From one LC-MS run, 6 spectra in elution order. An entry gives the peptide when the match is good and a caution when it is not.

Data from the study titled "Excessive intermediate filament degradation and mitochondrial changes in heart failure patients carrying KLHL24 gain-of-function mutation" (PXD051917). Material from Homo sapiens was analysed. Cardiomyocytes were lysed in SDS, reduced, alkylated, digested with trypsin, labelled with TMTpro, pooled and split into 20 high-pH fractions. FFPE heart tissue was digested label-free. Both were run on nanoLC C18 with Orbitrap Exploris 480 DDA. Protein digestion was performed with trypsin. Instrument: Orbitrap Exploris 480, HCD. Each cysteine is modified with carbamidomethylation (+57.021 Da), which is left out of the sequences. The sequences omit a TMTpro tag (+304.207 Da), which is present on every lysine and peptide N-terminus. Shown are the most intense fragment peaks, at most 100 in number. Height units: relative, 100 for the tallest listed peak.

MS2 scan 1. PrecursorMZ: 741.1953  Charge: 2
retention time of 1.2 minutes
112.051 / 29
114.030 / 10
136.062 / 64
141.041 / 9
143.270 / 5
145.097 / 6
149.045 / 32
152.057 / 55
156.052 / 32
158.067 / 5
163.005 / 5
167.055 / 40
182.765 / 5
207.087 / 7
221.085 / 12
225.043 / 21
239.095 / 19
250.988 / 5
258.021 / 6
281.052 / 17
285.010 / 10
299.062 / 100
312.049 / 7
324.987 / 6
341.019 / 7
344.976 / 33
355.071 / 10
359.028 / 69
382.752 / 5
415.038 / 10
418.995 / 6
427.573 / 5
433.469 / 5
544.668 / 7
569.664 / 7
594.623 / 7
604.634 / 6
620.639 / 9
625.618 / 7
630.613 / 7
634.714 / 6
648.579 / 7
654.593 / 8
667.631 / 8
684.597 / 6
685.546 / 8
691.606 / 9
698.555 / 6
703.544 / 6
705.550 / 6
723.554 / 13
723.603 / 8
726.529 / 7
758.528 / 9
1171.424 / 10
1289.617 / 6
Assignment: unidentified

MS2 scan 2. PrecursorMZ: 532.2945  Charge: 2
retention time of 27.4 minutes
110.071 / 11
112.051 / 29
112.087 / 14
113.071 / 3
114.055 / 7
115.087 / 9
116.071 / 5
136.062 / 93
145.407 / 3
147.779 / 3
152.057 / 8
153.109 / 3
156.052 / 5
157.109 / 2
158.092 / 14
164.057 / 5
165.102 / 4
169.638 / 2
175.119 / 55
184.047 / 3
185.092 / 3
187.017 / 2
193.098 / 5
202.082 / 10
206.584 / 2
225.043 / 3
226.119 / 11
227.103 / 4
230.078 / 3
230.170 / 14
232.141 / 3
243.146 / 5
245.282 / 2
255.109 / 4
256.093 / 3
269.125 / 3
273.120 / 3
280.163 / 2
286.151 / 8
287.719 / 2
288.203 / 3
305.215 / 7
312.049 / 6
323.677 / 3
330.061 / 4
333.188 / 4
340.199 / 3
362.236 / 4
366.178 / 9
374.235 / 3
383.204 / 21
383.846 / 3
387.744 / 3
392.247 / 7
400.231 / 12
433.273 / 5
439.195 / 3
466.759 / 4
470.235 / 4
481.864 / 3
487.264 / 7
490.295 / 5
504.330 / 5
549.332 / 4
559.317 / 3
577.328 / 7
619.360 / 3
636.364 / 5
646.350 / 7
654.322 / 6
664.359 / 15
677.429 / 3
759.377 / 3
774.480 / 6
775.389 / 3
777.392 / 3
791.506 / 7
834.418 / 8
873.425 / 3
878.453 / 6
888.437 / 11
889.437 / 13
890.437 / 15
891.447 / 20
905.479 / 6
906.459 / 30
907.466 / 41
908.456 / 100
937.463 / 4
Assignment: GQSSPQR, probability 50%; or something else, probability 50%
Peak labels: 112.087 imm R-NH3, 157.109 y1-H2O, 158.092 y1-NH3, 175.119 y1, 286.151 y2-NH3, 305.215 whole tag, 362.236 b1, 383.204 y3-NH3, 400.231 y3, 470.235 y4-NH3, 487.264 y4, 490.295 b2, 549.332 a3, 559.317 b3-H2O, 577.328 b3, 636.364 a4, 646.350 b4-H2O, 664.359 b4

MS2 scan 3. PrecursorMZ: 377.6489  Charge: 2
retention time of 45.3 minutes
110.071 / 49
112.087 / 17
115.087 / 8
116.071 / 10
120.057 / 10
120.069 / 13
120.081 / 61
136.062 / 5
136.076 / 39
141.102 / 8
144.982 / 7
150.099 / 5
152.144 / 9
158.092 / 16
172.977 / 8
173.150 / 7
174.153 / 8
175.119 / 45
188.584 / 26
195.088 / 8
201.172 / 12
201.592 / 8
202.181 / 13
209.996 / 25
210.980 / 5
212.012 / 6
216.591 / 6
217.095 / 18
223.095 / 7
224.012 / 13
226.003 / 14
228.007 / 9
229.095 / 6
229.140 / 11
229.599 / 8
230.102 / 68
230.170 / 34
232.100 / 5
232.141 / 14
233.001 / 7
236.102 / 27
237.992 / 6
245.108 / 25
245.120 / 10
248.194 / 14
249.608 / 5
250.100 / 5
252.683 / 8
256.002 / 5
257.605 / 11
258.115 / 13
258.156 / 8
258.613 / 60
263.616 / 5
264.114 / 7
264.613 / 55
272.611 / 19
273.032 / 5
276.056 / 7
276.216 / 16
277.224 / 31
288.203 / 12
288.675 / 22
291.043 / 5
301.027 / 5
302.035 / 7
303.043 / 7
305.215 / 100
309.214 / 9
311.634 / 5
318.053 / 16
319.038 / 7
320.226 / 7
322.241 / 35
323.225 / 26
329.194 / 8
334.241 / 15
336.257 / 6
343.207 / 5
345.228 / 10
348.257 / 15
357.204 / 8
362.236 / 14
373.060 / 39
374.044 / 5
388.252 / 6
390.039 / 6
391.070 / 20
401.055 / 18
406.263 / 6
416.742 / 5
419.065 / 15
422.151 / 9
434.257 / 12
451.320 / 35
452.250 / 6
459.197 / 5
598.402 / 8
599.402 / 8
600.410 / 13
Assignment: not identified

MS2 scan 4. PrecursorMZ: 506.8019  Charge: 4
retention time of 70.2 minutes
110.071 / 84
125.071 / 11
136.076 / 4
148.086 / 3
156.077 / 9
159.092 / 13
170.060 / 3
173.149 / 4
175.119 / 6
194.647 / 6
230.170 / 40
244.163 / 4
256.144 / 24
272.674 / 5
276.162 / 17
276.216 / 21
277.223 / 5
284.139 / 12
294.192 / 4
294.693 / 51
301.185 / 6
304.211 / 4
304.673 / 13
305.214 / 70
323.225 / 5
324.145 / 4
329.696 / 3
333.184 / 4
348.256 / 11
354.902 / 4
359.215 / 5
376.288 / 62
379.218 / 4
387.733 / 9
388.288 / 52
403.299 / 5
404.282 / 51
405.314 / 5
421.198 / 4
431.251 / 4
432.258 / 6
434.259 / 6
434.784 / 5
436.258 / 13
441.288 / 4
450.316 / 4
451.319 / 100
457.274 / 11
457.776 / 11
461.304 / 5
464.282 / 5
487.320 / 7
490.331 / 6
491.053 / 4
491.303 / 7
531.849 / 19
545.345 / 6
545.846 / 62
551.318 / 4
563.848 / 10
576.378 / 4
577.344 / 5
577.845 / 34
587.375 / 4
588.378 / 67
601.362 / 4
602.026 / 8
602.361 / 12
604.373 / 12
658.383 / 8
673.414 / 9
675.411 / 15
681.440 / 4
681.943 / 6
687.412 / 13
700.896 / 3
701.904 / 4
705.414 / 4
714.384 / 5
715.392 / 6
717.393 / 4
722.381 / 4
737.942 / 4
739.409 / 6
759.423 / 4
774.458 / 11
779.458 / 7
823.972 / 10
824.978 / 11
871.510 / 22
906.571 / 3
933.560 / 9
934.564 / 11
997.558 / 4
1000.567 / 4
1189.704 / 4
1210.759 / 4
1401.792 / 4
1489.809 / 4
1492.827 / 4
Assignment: unknown

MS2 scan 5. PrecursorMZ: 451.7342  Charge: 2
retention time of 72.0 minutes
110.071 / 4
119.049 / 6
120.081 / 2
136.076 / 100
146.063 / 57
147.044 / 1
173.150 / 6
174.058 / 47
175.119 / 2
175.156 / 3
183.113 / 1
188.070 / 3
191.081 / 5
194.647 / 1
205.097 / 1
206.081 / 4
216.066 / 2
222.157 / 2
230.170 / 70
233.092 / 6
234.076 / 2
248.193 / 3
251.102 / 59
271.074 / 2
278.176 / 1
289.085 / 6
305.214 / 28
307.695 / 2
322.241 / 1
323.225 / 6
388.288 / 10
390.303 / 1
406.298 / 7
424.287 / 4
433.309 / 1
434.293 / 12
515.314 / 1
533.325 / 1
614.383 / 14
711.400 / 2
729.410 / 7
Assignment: no peptide assigned

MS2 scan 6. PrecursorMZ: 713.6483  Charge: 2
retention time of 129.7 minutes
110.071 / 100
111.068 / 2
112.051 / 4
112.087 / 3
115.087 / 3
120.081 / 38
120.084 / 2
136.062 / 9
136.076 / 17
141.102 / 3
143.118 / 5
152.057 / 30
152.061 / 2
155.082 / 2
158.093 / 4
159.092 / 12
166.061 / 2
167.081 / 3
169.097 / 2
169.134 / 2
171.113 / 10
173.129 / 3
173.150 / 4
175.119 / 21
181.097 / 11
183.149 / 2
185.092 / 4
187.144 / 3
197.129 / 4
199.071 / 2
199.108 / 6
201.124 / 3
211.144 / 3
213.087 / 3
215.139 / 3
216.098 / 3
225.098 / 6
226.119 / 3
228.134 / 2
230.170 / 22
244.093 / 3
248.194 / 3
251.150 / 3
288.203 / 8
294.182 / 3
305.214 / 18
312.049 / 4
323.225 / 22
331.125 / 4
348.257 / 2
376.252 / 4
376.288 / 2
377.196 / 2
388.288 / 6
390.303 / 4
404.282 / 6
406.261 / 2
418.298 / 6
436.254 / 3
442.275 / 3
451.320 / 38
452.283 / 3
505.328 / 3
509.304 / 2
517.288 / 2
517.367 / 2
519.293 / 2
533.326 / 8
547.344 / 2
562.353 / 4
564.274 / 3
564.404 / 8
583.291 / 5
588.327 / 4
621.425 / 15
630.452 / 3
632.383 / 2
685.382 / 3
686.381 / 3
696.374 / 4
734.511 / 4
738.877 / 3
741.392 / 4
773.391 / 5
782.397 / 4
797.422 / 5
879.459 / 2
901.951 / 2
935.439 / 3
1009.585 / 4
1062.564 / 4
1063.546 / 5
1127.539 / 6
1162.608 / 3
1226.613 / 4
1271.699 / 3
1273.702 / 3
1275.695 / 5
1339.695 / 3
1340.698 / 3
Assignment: not identified